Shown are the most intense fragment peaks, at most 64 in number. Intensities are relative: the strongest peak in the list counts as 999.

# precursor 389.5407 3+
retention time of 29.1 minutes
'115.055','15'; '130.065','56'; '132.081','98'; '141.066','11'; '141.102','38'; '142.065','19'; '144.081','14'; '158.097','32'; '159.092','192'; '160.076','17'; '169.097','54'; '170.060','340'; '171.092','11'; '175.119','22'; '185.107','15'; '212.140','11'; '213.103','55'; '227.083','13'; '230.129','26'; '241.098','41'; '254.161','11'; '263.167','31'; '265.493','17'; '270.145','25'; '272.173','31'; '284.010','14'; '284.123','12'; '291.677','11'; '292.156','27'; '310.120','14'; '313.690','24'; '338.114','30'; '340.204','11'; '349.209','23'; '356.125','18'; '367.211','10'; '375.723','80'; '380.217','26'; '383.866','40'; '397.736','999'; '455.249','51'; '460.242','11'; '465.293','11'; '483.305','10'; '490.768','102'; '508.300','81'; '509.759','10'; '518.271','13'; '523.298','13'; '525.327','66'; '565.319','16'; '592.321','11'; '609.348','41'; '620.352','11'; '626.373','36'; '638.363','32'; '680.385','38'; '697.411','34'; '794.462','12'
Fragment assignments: 175.12 = y1 +R | 272.17 = y2 +P | 525.33 = y4 +PR | 263.17 = y4^2 | 626.37 = y5 +T | 313.69 = y5^2 | 697.41 = y6 +A | 349.21 = y6^2 | 794.46 = y7 +P | 397.74 = y7^2 | 265.49 = y7^3 | 455.25 = y8^2 +D | 490.77 = y9^2 +A | 254.16 = y2-H2O | 508.30 = y4-NH3 | 609.35 = y5-NH3 | 680.39 = y6-NH3 | 340.20 = y6-H2O^2 | 230.13 = a2 | 383.87 = precursor-NH3^3 | 141.10 = int(PA-CO) | 169.10 = int(PA) | 270.15 = int(PAT) | 284.12 = int(ADP) | 523.30 = int(PATPR) | 620.35 = int(PATPRP) | 159.09 = imm W
Leading candidate: WADPATPRPR (confident, 99%)
Modifications: none | Calculated mass: 1165.5992 Da | Precursor error: +0.9 ppm | Intensity explained: 65% | Protein: Tuberoinfundibular peptide of 39 residues (PTH2, Q96A98) | Protein positions: 51-60 | Protein's organism: Homo sapiens | Neutral mass: 1165.600 Da

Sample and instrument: Sample organism: Homo sapiens. Precursor fragmentation: HCD.